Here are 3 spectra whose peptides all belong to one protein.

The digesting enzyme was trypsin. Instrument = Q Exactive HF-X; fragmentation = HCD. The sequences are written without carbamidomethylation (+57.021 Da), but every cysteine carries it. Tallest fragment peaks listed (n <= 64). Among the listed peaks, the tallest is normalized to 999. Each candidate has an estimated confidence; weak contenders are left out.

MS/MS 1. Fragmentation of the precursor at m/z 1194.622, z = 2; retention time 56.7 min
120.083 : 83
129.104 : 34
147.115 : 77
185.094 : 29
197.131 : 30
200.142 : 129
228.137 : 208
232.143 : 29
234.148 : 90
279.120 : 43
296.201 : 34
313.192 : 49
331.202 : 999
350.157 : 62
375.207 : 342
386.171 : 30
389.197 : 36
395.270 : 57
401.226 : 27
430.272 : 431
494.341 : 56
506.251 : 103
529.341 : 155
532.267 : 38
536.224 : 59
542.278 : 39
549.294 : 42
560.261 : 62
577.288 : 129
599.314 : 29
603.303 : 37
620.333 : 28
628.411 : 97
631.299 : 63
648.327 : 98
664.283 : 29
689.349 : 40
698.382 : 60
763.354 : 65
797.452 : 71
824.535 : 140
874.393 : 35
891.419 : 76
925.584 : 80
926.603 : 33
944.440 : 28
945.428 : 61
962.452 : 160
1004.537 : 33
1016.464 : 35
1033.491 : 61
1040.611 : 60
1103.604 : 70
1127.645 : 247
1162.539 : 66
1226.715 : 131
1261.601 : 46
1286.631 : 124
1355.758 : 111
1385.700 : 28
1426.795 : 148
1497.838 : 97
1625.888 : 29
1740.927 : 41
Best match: NIFMAADQAAEVSDTPVVVVPSK, probability 99%
Fragment annotation: 120.083 = F immonium | 129.104 = y1-H2O | 147.115 = y1 | 185.094 = int. PS | 197.131 = int. PV | 200.142 = a2 | 228.137 = b2 | 234.148 = y2 | 279.120 = int. FM | 296.201 = int. PVV | 313.192 = y3-H2O | 331.202 = y3 | 350.157 = int. FMA | 375.207 = b3 | 386.171 = int. AADQ | 395.270 = int. PVVV | 430.272 = y4 | 494.341 = int. PVVVV | 506.251 = b4 | 529.341 = y5 | 549.294 = a5 | 560.261 = b5-NH3 | 577.288 = b5 | 620.333 = a6 | 628.411 = y6 | 631.299 = b6-NH3 | 648.327 = b6 | 763.354 = b7 | 824.535 = y8 | 874.393 = b8-NH3 | 891.419 = b8 | 925.584 = y9 | 944.440 = b9-H2O | 945.428 = b9-NH3 | 962.452 = b9 | 1016.464 = b10-NH3 | 1033.491 = b10 | 1040.611 = y10 | 1127.645 = y11 | 1162.539 = b11 | 1226.715 = y12 | 1261.601 = b12 | 1355.758 = y13 | 1426.795 = y14 | 1497.838 = y15 | 1625.888 = y16 | 1740.927 = y17

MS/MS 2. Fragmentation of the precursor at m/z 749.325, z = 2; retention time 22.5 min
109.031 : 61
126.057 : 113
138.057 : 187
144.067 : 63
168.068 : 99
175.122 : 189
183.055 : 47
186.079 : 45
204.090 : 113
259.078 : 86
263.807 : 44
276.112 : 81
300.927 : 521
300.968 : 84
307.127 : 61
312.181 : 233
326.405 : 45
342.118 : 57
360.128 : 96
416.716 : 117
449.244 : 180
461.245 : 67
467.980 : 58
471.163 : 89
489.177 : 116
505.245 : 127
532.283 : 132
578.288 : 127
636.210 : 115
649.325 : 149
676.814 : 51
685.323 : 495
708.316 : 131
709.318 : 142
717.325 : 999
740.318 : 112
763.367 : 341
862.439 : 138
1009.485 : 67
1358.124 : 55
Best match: (pyro)-QM(ox)TEM(ox)VNAEHHR, probability 99%
Fragment annotation: 175.122 = y1 | 259.078 = b2 | 312.181 = y2 | 342.118 = b3-H2O | 360.128 = b3 | 449.244 = y3 | 471.163 = b4-H2O | 489.177 = b4 | 505.245 = y8(2+) | 578.288 = y4 | 636.210 = b5 | 649.325 = y5 | 717.325 = p-CH4SO(2+) | 740.318 = p-H2O(2+) | 763.367 = y6 | 862.439 = y7 | 1009.485 = y8

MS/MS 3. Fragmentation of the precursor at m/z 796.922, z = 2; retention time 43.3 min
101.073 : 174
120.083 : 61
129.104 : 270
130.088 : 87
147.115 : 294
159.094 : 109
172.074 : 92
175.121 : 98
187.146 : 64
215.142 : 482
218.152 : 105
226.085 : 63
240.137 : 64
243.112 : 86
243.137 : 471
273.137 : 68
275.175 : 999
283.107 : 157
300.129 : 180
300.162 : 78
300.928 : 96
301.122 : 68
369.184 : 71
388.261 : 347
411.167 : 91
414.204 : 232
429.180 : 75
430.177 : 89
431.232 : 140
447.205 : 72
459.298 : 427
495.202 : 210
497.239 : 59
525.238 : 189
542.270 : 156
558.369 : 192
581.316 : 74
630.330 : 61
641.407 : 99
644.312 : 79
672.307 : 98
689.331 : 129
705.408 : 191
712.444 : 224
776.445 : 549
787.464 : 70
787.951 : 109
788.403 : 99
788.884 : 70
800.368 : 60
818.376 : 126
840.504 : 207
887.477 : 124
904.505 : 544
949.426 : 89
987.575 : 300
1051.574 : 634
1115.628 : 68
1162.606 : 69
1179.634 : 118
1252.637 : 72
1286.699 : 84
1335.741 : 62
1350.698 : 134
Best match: LEGNQFQAM(ox)VAIGAK, probability 99%
Fragment annotation: 101.073 = Q immonium | 120.083 = F immonium | 129.104 = y1-H2O | 130.088 = y1-NH3 | 147.115 = y1 | 172.074 = int. GN | 215.142 = a2 | 218.152 = y2 | 243.112 = int. NQ | 243.137 = b2 | 275.175 = y3 | 300.162 = b3 | 388.261 = y4 | 414.204 = b4 | 429.180 = int. EGNQ | 447.205 = int. GNQF | 459.298 = y5 | 525.238 = b5-NH3 | 542.270 = b5 | 558.369 = y6 | 641.407 = y7-CH4SO | 672.307 = b6-NH3 | 689.331 = b6 | 705.408 = y7 | 712.444 = y8-CH4SO | 776.445 = y8 | 788.403 = p-NH3(2+) | 800.368 = b7-NH3 | 840.504 = y9-CH4SO | 887.477 = y9-NH3 | 904.505 = y9 | 987.575 = y10-CH4SO | 1051.574 = y10 | 1115.628 = y11-CH4SO | 1162.606 = y11-NH3 | 1179.634 = y11 | 1286.699 = y13-CH4SO | 1350.698 = y13

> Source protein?
DAK2 domain-containing protein (RAK27_17205, A0AAW9K3M9, Carnobacterium maltaromaticum).

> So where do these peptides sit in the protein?
LEGNQFQAMVAIGAK (6-20), QMTEMVNAEHHR (219-230), NIFMAADQAAEVSDTPVVVVPSK (397-419).

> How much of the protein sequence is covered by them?
That is 50 of 555 residues, so 9%.